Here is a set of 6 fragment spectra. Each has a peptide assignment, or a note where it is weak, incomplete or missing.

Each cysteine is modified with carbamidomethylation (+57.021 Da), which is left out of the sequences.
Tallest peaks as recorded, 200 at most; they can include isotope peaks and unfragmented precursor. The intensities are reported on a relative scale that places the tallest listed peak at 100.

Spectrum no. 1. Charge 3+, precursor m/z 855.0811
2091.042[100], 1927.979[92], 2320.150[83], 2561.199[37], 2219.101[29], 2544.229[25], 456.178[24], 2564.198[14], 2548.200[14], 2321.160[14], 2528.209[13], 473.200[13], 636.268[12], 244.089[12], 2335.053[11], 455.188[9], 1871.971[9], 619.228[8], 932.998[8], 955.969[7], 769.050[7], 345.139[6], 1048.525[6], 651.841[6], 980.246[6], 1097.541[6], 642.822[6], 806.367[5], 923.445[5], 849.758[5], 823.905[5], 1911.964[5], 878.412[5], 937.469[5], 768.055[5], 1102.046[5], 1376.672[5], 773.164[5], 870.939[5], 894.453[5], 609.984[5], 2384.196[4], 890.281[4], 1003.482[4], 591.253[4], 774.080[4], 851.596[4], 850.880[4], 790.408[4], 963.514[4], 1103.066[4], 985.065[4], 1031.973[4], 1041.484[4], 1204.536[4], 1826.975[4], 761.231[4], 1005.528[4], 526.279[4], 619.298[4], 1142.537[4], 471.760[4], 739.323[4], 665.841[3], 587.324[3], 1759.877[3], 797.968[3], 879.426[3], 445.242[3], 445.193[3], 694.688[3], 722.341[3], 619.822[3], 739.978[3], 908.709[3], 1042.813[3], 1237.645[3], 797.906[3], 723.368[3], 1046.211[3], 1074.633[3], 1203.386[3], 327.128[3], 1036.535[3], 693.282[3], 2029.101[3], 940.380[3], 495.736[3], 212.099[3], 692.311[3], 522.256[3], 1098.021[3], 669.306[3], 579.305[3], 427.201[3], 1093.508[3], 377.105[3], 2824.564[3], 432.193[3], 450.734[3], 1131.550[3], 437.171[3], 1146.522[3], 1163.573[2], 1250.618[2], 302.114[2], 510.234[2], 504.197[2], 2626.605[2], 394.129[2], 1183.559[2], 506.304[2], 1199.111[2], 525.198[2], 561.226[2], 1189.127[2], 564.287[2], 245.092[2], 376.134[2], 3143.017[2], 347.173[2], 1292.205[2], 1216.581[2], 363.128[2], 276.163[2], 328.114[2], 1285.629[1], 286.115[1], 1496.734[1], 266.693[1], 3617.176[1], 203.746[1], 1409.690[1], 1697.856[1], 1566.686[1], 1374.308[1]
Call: DQTQYGLIDEVHQLEATINTM(ox)K (90%)
Order not fixed by the main ion series: D1-Q2, I8-Q13, E15-A16, T17-K22
Assignments: 723.368 -> y6; 923.445 -> y8; 1036.535 -> y9; 1927.979 -> y17; 2091.042 -> y18; 2219.101 -> y19; 2320.150 -> y20; 244.089 -> b2; 345.139 -> b3; 473.200 -> b4; 636.268 -> b5; 693.282 -> b6; 806.367 -> b7; 445.242 -> y4-CH4SO; 1237.645 -> y11-CH4SO; 642.822 -> y11-NH3^2; 955.969 -> y17-NH3^2; 2384.196 -> y21-CH4SO; 327.128 -> b3-H2O; 328.114 -> b3-NH3; 455.188 -> b4-H2O; 456.178 -> b4-NH3; 619.228 -> b5-NH3; 245.092 -> b2 isotope; 2321.160 -> y20 isotope

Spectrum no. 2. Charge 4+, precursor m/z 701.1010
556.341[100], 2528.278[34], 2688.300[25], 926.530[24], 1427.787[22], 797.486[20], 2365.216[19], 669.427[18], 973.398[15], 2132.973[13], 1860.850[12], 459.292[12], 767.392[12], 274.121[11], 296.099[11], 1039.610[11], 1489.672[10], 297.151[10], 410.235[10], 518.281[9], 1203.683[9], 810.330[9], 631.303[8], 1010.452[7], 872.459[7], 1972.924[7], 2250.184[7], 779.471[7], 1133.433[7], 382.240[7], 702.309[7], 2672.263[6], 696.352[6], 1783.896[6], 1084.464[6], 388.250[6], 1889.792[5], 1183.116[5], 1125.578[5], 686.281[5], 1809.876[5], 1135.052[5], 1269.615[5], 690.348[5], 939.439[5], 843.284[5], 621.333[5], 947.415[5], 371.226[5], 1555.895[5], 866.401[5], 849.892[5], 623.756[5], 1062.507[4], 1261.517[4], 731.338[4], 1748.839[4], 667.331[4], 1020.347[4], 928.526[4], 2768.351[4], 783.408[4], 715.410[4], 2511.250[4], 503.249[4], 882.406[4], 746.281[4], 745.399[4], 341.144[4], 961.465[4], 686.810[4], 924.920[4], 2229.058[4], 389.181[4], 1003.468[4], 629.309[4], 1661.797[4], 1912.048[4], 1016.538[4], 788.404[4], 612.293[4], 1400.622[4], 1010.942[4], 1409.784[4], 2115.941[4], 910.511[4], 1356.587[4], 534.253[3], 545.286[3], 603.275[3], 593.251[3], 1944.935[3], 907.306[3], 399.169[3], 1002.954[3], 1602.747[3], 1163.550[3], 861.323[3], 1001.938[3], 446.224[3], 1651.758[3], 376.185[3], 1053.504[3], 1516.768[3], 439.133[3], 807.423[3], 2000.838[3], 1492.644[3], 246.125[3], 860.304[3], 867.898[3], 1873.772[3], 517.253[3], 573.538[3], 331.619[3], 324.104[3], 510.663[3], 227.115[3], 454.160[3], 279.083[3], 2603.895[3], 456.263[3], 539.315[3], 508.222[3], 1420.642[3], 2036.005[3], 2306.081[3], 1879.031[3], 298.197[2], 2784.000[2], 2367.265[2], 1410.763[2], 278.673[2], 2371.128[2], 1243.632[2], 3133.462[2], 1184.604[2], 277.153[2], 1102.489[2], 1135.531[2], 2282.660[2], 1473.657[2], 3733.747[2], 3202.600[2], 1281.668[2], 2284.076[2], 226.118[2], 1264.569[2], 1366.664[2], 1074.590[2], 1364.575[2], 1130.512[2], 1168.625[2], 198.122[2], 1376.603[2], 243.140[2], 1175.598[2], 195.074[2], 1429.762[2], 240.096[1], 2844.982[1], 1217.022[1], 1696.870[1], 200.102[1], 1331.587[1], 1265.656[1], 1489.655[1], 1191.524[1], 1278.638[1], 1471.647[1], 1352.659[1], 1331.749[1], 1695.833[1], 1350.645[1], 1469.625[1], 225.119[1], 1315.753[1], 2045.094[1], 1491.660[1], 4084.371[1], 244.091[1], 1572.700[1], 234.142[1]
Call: ILHMAEGIDIGEMPSYDLM(ox)LPKPSK (45%) or ILHMAEGIDIGEM(ox)PSYDLMLPKPSK (5%) or ILHM(ox)AEGIDIGEMPSYDLMLPKPSK (5%) or something unlisted (45%)
Assignments for the first candidate: 234.142 -> y2; 459.292 -> y4; 556.341 -> y5; 278.673 -> y5^2; 669.427 -> y6; 696.352 -> y12^2; 2688.300 -> y24; 2132.973 -> b19; 539.315 -> y5-NH3; 456.263 -> y8-H2O^2; 631.303 -> b12-H2O^2

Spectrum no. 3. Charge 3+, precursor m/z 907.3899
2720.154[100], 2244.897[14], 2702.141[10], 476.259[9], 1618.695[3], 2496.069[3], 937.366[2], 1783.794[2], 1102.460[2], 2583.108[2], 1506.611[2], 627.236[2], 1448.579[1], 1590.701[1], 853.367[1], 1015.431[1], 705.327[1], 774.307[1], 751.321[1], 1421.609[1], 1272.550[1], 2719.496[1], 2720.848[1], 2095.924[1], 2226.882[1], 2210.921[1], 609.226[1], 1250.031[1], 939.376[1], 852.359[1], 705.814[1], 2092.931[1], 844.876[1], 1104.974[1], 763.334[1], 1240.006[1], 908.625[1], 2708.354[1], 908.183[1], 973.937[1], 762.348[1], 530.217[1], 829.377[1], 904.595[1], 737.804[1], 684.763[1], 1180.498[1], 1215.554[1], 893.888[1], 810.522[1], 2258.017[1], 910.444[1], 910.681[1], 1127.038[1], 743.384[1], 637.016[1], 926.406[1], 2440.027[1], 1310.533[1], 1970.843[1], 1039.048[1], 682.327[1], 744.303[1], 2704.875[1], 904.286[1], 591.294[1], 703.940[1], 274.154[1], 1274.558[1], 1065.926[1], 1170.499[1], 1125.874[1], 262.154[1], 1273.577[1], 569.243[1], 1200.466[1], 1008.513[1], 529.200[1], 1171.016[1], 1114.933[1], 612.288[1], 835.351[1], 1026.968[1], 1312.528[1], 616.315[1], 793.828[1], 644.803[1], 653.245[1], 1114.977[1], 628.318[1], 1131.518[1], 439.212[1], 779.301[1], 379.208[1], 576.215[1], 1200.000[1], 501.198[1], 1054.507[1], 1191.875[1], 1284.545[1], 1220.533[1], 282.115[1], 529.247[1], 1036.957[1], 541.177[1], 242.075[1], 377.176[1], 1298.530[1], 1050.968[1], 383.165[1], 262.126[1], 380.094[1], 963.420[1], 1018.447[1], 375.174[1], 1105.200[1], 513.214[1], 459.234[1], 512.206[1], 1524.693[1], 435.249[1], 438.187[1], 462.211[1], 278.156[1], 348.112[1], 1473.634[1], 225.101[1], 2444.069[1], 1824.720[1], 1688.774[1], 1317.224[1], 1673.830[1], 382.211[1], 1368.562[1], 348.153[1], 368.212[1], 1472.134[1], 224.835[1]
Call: HSGTEDFYPYNHGISYTCDPGFR (90%)
Order not fixed by the main ion series: P9-Y10, F22-R23
Assignments: 379.208 -> y3; 476.259 -> y4; 591.294 -> y5; 751.321 -> y6; 852.359 -> y7; 1015.431 -> y8; 1102.460 -> y9; 1215.554 -> y10; 1272.550 -> y11; 705.327 -> y12^2; 762.348 -> y13^2; 1783.794 -> y15; 973.937 -> y16^2; 1104.974 -> y18^2; 2496.069 -> y21; 2583.108 -> y22; 225.101 -> b2; 282.115 -> b3; 383.165 -> b4; 512.206 -> b5; 627.236 -> b6; 774.307 -> b7; 937.366 -> b8; 1448.579 -> b12; 1618.695 -> b14; 853.367 -> b15^2; 2244.897 -> b19; 1200.000 -> b21^2; 459.234 -> y4-NH3; 835.351 -> y7-NH3; 1240.006 -> y21-NH3^2; 609.226 -> b6-H2O; 744.303 -> b13-H2O^2; 2226.882 -> b19-H2O; 1590.701 -> a14; 2720.154 -> precursor; 569.243 -> int(PYNHG); 682.327 -> int(PYNHGI)

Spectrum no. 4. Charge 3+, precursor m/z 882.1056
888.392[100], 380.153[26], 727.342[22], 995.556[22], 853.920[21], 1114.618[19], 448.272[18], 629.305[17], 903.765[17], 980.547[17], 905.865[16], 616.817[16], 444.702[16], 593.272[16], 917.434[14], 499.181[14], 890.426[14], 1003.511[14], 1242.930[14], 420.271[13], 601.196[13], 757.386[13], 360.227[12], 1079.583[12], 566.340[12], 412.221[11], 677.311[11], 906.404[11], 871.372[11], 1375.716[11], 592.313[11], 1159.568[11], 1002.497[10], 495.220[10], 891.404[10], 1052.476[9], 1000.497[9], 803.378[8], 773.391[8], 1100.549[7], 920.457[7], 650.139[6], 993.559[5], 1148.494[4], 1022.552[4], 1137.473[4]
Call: SVFIFYYFFSAATVIPNCGGDLR (60%) or something unlisted (40%)
Assignments: 677.311 -> y6; 888.392 -> y8; 444.702 -> y8^2; 1100.549 -> y10; 757.386 -> b6; 920.457 -> b7; 871.372 -> y8-NH3; 853.920 -> y16-H2O^2; 360.227 -> int(VFI)

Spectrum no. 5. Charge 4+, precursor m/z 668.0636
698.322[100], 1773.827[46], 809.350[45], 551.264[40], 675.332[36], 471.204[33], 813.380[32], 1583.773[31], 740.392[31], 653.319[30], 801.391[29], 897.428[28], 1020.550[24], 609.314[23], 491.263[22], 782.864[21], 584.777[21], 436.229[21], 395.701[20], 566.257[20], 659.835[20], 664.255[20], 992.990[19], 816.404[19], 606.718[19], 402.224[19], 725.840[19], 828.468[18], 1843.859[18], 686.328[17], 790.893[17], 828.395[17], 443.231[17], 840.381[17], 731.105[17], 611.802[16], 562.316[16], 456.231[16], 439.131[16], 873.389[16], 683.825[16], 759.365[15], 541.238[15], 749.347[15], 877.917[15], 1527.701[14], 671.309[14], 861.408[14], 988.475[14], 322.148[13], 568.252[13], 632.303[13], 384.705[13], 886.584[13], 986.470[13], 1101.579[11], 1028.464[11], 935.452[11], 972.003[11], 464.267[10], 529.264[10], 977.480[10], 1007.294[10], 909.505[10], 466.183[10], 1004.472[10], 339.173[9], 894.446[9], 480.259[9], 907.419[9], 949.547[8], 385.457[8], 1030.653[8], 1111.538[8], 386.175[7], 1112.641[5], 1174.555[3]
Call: YPGHGWAAIGTHTFEFAQFDNFR (90%)
Order not fixed by the main ion series: Y1-A8, I9-T11, H12-T13, F14-E15, F22-R23
Assignments: 436.229 -> y3; 551.264 -> y4; 698.322 -> y5; 897.428 -> y7; 840.381 -> b8; 1111.538 -> b11; 675.332 -> b13^2; 813.380 -> b15^2; 1843.859 -> b17; 986.470 -> b18^2; 1174.555 -> b21^2; 809.350 -> y6-NH3; 977.480 -> y17-H2O^2; 935.452 -> b9-H2O; 877.917 -> b16-H2O^2

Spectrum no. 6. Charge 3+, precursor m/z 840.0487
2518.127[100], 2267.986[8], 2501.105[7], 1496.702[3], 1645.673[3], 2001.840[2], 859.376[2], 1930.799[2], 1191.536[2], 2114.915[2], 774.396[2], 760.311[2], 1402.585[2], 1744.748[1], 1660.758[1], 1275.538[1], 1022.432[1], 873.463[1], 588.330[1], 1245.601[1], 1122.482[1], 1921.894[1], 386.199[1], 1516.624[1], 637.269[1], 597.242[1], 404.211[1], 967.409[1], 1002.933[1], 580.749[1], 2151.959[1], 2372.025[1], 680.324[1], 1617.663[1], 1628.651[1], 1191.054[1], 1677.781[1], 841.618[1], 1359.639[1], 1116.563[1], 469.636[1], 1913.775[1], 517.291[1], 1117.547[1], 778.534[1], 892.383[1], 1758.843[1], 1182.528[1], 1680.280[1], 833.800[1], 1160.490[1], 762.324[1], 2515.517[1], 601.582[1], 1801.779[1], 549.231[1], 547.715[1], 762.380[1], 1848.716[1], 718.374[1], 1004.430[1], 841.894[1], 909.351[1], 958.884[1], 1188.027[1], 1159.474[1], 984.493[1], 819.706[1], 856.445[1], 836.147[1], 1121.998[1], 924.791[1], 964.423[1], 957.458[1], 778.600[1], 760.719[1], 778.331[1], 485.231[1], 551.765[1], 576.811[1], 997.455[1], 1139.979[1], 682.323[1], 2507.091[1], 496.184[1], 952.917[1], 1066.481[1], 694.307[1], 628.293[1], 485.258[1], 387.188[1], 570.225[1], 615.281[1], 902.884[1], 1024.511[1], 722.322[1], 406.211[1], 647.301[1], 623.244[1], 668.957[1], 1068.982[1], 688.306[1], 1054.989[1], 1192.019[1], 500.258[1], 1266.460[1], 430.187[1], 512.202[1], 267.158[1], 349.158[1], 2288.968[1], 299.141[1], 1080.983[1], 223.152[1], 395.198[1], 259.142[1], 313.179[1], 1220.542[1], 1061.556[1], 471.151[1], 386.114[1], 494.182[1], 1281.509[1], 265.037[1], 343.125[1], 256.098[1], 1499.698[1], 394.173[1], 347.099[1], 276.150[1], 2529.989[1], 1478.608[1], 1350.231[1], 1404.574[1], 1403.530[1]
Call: HIDCAYVYHNENEVGEAIQEK (99%)
Order not fixed by the main ion series: D3-A5
Assignments: 404.211 -> y3; 517.291 -> y4; 588.330 -> y5; 774.396 -> y7; 873.463 -> y8; 1116.563 -> y10; 1245.601 -> y11; 1359.639 -> y12; 680.324 -> y12^2; 1496.702 -> y13; 1758.843 -> y15; 1921.894 -> y16; 2267.986 -> y19; 1191.054 -> y20^2; 597.242 -> b5; 760.311 -> b6; 859.376 -> b7; 430.187 -> b7^2; 1022.432 -> b8; 637.269 -> b10^2; 1402.585 -> b11; 1516.624 -> b12; 1645.673 -> b13; 1744.748 -> b14; 1801.779 -> b15; 1930.799 -> b16; 2001.840 -> b17; 2114.915 -> b18; 1121.998 -> b19^2; 2372.025 -> b20; 386.199 -> y3-H2O; 387.188 -> y3-NH3; 856.445 -> y8-NH3; 984.493 -> y9-H2O; 1182.528 -> y20-NH3^2; 1004.430 -> b8-H2O; 1628.651 -> b13-NH3; 892.383 -> b15-H2O^2; 1913.775 -> b16-NH3; 223.152 -> a2; 2518.127 -> precursor

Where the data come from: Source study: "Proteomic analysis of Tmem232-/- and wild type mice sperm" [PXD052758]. Species: Mus musculus. Digested with trypsin. Run on timsTOF Pro. Charge deconvolution was applied to those fragments whose charge was readable.